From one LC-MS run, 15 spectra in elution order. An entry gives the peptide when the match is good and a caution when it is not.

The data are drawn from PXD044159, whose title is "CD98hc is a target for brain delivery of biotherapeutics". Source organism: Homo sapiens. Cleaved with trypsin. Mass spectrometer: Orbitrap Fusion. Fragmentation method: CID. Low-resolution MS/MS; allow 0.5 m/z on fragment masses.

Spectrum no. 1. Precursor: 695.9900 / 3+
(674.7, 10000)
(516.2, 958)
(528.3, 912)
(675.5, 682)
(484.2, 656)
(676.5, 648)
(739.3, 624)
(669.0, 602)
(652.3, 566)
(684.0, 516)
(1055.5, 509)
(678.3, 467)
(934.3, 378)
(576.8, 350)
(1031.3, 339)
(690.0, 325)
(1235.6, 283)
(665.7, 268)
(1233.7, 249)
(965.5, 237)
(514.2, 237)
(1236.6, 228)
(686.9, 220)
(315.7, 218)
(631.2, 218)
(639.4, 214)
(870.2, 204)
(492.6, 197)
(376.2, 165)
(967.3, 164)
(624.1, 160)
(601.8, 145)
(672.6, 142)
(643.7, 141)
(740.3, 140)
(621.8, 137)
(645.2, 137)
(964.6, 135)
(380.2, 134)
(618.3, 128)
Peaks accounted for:
934.3  y7
1031.3  y8
516.2  y8++
315.7  b3++
1055.5  b8
528.3  b8++
690.0  precursor-H2O+++
Best candidate: (tmt)-ERDEAGPAPPC(cam)M(ox)MHSR (prob. 45%); else (tmt)-ERDEAGPAPPC(cam)MM(ox)HSR (prob. 45%)
The fragments leave the site open.
Protein: Tubulointerstitial nephritis antigen-like (TINAGL1, Q9GZM7)
Residues: 299-314
Species: Homo sapiens

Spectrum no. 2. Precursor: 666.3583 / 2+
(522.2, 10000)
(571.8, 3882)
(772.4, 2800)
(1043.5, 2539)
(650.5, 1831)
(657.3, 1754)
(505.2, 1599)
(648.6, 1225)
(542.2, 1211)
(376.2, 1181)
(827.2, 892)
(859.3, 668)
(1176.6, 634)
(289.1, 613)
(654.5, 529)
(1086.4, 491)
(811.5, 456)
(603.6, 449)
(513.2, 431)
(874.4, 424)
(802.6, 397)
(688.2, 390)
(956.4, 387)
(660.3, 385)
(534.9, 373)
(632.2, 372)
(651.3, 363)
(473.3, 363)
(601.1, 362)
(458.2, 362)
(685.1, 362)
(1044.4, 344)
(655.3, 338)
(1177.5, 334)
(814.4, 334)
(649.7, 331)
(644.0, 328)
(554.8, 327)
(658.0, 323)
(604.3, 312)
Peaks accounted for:
376.2  y1
505.2  y2
604.3  y3
772.4  y5
859.3  y6
1043.5  y8
522.2  y8++
571.8  y9++
289.1  b2
827.2  b8
956.4  b9
542.2  b5-H2O
1044.4  y8 isotope
Best candidate: (ac)-M(ox)VPSSPAVEK(tmt) (prob. 99%)
Mass error: +1.1 ppm
Protein: Reduced folate transporter (SLC19A1, P41440)
Residues: 1-10
Species: Homo sapiens
Order not fixed by the main ion series: P3-S4, P6-A7

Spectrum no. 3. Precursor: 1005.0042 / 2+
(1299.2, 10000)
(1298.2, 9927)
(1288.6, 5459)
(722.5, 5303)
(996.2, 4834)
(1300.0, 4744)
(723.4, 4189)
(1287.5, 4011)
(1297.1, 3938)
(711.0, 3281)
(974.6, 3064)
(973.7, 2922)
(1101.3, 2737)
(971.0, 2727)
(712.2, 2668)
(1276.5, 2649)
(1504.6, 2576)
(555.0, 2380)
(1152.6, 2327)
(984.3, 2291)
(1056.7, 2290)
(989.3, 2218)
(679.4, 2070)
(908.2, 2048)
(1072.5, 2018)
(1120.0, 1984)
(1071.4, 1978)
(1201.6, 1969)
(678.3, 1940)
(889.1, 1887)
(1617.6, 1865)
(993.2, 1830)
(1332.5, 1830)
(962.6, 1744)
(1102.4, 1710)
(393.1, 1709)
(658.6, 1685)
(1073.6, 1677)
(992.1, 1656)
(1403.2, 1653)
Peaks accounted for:
678.3  y5
908.2  y7
1071.4  y8
1287.5  y10
393.1  b1
722.5  b4
1101.3  b7
996.2  precursor-H2O++
1102.4  b7 isotope
Best candidate: (tmt)-YLTDSEYTEGSTGK(tmt) (prob. 90%)
Mass error: -5.2 ppm
Protein: Transient receptor potential cation channel subfamily V member 2 (TRPV2, Q9Y5S1)
Residues: 104-117
Species: Homo sapiens
Order not fixed by the main ion series: L2-D4, S5-E6, T8-E9, G10-K14

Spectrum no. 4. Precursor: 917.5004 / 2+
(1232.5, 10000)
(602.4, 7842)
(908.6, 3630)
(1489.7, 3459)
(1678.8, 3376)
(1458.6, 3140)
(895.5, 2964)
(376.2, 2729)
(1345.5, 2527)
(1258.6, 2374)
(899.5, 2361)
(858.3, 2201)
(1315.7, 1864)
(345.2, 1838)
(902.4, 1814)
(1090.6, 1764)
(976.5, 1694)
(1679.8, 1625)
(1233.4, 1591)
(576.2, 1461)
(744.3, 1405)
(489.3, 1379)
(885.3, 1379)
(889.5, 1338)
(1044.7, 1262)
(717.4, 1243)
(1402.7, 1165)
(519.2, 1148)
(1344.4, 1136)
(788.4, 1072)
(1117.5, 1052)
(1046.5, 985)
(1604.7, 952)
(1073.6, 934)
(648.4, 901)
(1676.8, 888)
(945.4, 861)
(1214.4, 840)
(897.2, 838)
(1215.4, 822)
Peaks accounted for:
376.2  y1
489.3  y2
602.4  y3
717.4  y4
788.4  y5
889.5  y6
976.5  y7
1090.6  y8
1258.6  y10
1315.7  y11
1402.7  y12
1489.7  y13
345.2  b1
519.2  b3
576.2  b4
744.3  b6
858.3  b7
945.4  b8
1046.5  b9
1117.5  b10
1232.5  b11
1345.5  b12
1458.6  b13
1073.6  y8-NH3
1214.4  b11-H2O
908.6  precursor-H2O++
1233.4  b11 isotope
Best candidate: (tmt)-DSSGPANSTADLLK(tmt) (prob. 99%)
Mass error: -1.3 ppm
Protein: Tensin-1 (TNS1, Q9HBL0)
Residues: 1685-1698
Species: Homo sapiens
Order not fixed by the main ion series: P5-A6

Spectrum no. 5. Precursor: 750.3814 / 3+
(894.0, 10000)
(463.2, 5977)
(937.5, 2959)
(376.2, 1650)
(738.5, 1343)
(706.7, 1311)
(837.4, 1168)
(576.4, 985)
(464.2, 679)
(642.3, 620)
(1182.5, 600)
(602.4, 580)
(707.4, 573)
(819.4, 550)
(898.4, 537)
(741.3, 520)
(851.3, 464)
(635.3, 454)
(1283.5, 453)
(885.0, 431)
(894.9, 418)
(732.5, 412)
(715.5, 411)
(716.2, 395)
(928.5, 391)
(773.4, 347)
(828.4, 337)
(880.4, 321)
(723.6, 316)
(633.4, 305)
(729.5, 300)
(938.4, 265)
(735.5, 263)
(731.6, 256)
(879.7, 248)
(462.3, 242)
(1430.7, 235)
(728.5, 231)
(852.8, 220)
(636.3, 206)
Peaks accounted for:
376.2  y1
463.2  y2
576.4  y3
819.4  y5
635.3  b3
851.3  b5
938.4  b6
1182.5  b8
1283.5  b9
642.3  b9++
1430.7  b10
773.4  b11++
837.4  b12++
894.0  b13++
937.5  b14++
880.4  y13-H2O++
633.4  b9-H2O++
706.7  b10-H2O++
828.4  b12-H2O++
885.0  b13-H2O++
928.5  b14-H2O++
464.2  y2 isotope
636.3  b3 isotope
Best candidate: (tmt)-ELYSESDETFDQISK(tmt) (prob. 99%)
Mass error: +3.2 ppm
Protein: Multimerin-2 (MMRN2, Q9H8L6)
Residues: 414-428
Species: Homo sapiens
Order not fixed by the main ion series: E1-Y3, S4-E5, D7-E8

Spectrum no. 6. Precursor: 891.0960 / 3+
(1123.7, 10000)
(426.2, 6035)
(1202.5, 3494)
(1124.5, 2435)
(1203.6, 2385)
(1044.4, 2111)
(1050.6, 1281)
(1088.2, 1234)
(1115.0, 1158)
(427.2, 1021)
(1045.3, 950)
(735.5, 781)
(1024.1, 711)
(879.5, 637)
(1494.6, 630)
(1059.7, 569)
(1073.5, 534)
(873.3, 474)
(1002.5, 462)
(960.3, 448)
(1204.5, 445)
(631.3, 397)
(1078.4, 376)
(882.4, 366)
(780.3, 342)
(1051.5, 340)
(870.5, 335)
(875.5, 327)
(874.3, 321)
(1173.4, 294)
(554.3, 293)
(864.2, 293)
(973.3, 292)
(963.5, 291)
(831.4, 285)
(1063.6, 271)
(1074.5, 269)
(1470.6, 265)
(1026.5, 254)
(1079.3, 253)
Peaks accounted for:
426.2  y4
554.3  y6
1026.5  y11
735.5  y15++
631.3  b4
831.4  b6
960.3  b7
1073.5  b8
1202.5  b9
973.3  b16++
1024.1  b17++
1059.7  b18++
1088.2  b19++
1123.7  b20++
1050.6  b18-H2O++
1115.0  b20-H2O++ or b20-NH3++
427.2  y4 isotope
1074.5  b8 isotope
1203.6  b9 isotope
Best candidate: (tmt)-C(cam)GALSLELEPADC(cam)GQDTAGAPPGR (prob. 90%)
Mass error: +3.0 ppm
Protein: Heat shock 70 kDa protein 12B (HSPA12B, Q96MM6)
Residues: 627-650
Species: Homo sapiens
Order not fixed by the main ion series: C1-L4, S5-L6, P10-C13, G14-D16, P21-R24

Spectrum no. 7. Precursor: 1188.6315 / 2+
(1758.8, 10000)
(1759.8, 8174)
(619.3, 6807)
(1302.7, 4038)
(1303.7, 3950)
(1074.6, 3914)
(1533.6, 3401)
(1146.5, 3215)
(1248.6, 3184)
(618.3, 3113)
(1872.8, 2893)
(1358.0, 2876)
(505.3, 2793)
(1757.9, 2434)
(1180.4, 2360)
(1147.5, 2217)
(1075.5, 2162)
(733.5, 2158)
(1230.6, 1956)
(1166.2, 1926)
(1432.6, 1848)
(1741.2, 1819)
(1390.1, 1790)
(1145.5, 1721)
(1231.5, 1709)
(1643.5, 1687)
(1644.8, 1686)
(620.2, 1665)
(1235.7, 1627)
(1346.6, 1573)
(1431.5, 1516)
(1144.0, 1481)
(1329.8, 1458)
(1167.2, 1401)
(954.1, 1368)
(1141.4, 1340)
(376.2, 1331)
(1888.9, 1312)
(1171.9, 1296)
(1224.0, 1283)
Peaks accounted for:
376.2  y1
618.3  y3
733.5  y4
1146.5  y8
1302.7  y10
1757.9  y14
505.3  b2
619.3  b3
1074.6  b7
1230.6  b9
1758.8  b14
1180.4  precursor-NH3++
620.2  b3 isotope
1075.5  b7 isotope
1147.5  y8 isotope
1231.5  b9 isotope
1303.7  y10 isotope
1759.8  b14 isotope
Best candidate: (tmt)-FQNPQTEGVNAVEDEIK(tmt) (prob. 98%)
Mass error: +4.6 ppm
Protein: AP2-associated protein kinase 1 (AAK1, Q2M2I8)
Residues: 202-218
Species: Homo sapiens
Order not fixed by the main ion series: F1-Q2, P4-E7, G8-V9, N10-E13, E15-I16

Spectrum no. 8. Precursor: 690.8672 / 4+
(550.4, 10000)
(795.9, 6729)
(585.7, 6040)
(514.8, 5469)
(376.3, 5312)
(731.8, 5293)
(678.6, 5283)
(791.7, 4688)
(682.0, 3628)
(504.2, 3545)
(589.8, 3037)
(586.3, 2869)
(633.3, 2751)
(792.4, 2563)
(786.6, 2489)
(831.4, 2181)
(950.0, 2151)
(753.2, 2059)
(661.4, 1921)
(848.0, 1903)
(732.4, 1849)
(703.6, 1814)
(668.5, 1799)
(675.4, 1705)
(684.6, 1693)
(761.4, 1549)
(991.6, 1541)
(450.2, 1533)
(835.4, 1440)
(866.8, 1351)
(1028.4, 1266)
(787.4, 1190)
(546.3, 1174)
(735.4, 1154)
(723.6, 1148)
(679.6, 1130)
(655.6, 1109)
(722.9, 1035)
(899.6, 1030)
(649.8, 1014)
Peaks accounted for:
376.3  y1
504.2  y2
633.3  y3
761.4  y4
546.3  y7++
589.8  y8++
703.6  y10++
731.8  y11++
795.9  y12++
831.4  y13++
866.8  y14++
786.6  b5
1028.4  b7
649.8  b10++
678.6  b11++
735.4  b12++
791.7  b13++
835.4  b14++
950.0  b16++
991.6  b17-H2O++
899.6  b6 or b15++
787.4  b5 isotope
Best candidate: (tmt)-ALENELEAAQGNLSQTTQEQK(tmt) (prob. 99%)
Mass error: +1.9 ppm
Protein: Cingulin-like protein 1 (CGNL1, Q0VF96)
Residues: 896-916
Species: Homo sapiens
Order not fixed by the main ion series: A1-E5, L6-E7, Q15-T16

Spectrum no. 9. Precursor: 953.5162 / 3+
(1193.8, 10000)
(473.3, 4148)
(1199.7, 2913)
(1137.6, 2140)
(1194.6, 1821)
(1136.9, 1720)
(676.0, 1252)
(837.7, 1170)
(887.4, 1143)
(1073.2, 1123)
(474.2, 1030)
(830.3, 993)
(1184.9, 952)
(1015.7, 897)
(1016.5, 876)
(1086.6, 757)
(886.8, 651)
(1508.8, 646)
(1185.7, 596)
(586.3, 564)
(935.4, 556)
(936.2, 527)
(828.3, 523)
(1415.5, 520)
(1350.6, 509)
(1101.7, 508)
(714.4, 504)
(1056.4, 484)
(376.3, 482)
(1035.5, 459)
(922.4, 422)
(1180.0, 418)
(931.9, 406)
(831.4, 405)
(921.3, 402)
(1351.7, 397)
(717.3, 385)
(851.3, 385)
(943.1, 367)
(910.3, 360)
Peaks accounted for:
376.3  y1
473.3  y2
586.3  y3
714.4  y5
1086.6  y8
1508.8  y12
717.3  b5
830.3  b6
1350.6  b12
676.0  b12++
837.7  b15++
887.4  b16++
1073.2  b19++
1101.7  b20++
1136.9  b21++
1193.8  b22++
1194.6  a10
1184.9  b22-H2O++ or b22-NH3++
474.2  y2 isotope
831.4  b6 isotope
1351.7  b12 isotope
Best candidate: (tmt)-DDGEALPAHSGAPLLVEENGAIPK(tmt) (prob. 99%)
Mass error: +1.4 ppm
Protein: Carboxy-terminal domain RNA polymerase II polypeptide A small phosphatase 1 (CTDSP1, Q9GZU7)
Residues: 49-72
Species: Homo sapiens
Order not fixed by the main ion series: D1-A5, P7-A12, P13-L15, E17-N19

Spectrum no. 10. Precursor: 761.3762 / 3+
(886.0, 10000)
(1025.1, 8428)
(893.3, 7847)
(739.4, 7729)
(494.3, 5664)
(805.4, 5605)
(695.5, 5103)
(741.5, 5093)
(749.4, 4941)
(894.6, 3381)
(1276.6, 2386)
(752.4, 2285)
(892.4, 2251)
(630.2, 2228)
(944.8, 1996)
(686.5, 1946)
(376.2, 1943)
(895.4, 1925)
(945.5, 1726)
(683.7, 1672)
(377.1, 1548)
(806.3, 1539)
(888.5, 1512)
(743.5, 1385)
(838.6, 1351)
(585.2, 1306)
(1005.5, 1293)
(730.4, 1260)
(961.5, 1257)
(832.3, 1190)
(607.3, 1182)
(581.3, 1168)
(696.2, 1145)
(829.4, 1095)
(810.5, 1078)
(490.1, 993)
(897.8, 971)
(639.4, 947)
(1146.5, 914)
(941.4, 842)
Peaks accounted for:
494.3  y4
607.3  y5
805.4  y7
892.4  y8
1005.5  y9
695.5  y13++
893.3  b5
639.4  b9++
696.2  b10++
739.4  b11++
838.6  b13++
894.6  b14++
630.2  b9-H2O++
730.4  b11-H2O++
829.4  b13-H2O++
886.0  b14-H2O++
806.3  y7 isotope
Best candidate: (tmt)-DC(cam)C(cam)VEPGTELSPTLPHQL (prob. 90%)
Mass error: +6.4 ppm
Protein: Calcium/calmodulin-dependent protein kinase type 1 (CAMK1, Q14012)
Residues: 353-370
Species: Homo sapiens
Order not fixed by the main ion series: D1-E5, P6-E9, P12-T13, P15-L18

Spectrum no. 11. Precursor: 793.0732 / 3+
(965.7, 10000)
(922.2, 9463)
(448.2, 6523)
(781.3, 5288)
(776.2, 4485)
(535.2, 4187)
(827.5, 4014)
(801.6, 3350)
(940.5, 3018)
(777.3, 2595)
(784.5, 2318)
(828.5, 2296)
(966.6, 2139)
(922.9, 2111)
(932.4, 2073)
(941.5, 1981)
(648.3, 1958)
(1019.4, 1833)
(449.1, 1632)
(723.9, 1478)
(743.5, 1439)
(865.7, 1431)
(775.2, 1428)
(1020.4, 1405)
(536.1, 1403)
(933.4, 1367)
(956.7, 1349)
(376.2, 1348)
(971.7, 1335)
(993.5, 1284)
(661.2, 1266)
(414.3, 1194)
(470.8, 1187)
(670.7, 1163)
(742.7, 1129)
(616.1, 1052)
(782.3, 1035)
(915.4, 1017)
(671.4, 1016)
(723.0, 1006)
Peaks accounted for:
448.2  y4
535.2  y5
648.3  y6
932.4  y9
1019.4  y10
827.5  b6
940.5  b7
723.9  b12++
801.6  b14++
865.7  b15++
922.2  b16++
965.7  b17++
915.4  y9-NH3
776.2  y7 or y15++
449.1  y4 isotope
536.1  y5 isotope
828.5  b6 isotope
933.4  y9 isotope
941.5  b7 isotope
1020.4  y10 isotope
Best candidate: (tmt)-DLAQAVLSDSESGVQLSGSER (prob. 90%)
Mass error: +0.3 ppm
Protein: Rootletin (CROCC, Q5TZA2)
Residues: 455-475
Species: Homo sapiens
Order not fixed by the main ion series: D1-V6, S8-E11, G13-V14, G18-R21

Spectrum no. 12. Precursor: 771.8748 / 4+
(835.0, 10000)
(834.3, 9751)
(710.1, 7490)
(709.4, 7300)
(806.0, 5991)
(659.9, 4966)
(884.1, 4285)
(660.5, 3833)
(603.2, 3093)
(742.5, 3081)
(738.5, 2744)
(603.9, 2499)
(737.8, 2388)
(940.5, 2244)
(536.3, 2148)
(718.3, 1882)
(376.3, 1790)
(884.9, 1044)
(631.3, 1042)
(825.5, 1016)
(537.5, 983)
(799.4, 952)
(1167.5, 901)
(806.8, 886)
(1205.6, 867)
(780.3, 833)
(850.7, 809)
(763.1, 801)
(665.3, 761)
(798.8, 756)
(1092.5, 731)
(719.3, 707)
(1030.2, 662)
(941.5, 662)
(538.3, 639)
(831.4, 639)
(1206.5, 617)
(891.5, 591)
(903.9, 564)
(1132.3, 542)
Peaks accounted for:
376.3  y1
536.3  y2
665.3  y3
780.3  y4
806.0  y12++
834.3  y13++
884.1  y14++
940.5  y15++
631.3  b3
891.5  b5
1092.5  b8
1205.6  b9
659.9  b10++
709.4  b11++
737.8  b12++
1030.2  b18++
825.5  y13-H2O++
603.2  a3
537.5  y2 isotope
1206.5  b9 isotope
Best candidate: (tmt)-QIC(cam)PYGSGIIVGPDDSAVDMDEC(cam)K(tmt) (prob. 90%)
Mass error: +1.5 ppm
Protein: Fibrillin-1 (FBN1, P35555)
Residues: 2109-2132
Species: Homo sapiens
Order not fixed by the main ion series: Q1-C3, P4-Y5, G6-G8, P13-V18, D19-M20

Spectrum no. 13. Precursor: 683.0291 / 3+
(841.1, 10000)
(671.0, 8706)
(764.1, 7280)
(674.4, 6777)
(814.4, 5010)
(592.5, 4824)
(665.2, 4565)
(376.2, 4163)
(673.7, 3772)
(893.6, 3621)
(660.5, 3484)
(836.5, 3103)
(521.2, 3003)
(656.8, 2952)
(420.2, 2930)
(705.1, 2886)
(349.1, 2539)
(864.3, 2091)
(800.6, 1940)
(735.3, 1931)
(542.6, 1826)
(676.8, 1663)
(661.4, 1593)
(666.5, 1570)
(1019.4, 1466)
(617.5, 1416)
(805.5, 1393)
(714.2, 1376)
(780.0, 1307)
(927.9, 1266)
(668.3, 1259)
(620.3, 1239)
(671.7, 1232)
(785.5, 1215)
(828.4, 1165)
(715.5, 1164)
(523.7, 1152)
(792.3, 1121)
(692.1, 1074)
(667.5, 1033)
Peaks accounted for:
349.1  y3
420.2  y4
521.2  y5
620.3  y6
735.3  y7
864.3  y8
592.5  b9++
656.8  b10++
714.2  b11++
764.1  b12++
814.4  b13++
893.6  b15++
805.5  b13-H2O++
841.1  b14-H2O++
927.9  b16-H2O++
Best candidate: (tmt)-IPSTLEVDVEDVTASSR (prob. 90%)
Mass error: -1.4 ppm
Protein: Protein THEMIS2 (THEMIS2, Q5TEJ8)
Residues: 223-239
Species: Homo sapiens
Order not fixed by the main ion series: I1-V9, S16-R17

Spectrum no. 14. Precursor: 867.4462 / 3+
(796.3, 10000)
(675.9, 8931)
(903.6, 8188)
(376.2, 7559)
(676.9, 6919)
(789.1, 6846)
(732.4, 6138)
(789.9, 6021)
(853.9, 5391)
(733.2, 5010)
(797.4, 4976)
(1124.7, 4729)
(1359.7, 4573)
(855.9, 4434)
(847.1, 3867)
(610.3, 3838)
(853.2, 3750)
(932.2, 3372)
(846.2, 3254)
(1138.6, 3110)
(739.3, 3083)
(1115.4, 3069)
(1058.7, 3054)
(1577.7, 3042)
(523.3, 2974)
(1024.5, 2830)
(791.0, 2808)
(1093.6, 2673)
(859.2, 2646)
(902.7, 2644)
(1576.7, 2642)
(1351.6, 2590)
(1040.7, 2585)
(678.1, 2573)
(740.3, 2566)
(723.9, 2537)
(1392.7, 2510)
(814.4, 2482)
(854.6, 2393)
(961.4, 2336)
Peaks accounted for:
376.2  y1
523.3  y2
610.3  y3
739.3  y4
796.3  y5
1024.5  y7
961.4  b7
675.9  b11++
732.4  b12++
1576.7  b13
789.1  b13++
853.9  b14++
902.7  b15++
723.9  b12-H2O++ or b12-NH3++
797.4  y5 isotope
1577.7  b13 isotope
Best candidate: (tmt)-ELGEDSTFGNALIEVGESM(ox)K(tmt) (prob. 90%)
Mass error: +2.9 ppm
Protein: Endophilin-A3 (SH3GL3, Q99963)
Residues: 103-122
Species: Homo sapiens
Order not fixed by the main ion series: E1-T7, F8-A11

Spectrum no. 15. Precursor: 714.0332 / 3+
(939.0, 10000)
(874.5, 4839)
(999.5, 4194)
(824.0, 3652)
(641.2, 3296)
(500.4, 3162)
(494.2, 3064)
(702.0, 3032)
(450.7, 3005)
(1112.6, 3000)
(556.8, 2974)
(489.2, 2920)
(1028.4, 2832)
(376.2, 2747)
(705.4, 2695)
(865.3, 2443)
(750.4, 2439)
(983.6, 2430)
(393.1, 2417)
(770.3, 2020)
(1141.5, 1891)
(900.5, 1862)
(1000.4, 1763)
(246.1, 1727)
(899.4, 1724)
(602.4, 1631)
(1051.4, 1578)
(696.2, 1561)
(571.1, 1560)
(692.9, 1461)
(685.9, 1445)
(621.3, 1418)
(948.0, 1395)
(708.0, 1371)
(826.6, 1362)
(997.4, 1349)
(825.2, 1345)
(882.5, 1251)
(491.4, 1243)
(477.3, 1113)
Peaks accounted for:
246.1  y2
393.1  y3
494.2  y4
641.2  y5
770.3  y6
899.4  y7
1028.4  y8
1141.5  y9
571.1  y9++
900.5  b7
999.5  b8
500.4  b8++
1112.6  b9
556.8  b9++
685.9  b11++
750.4  b12++
824.0  b13++
874.5  b14++
948.0  b15++
983.6  b16++
376.2  y3-NH3
882.5  b7-H2O
491.4  b8-H2O++
939.0  b15-H2O++
708.0  precursor-H2O+++
1000.4  b8 isotope
Best candidate: (tmt)-TLADVNGVIEEEFTM(ox)AR (prob. 99%)
Mass error: +2.7 ppm
Protein: Kinesin heavy chain isoform 5C (KIF5C, O60282)
Residues: 572-588
Species: Homo sapiens
Order not fixed by the main ion series: T1-G7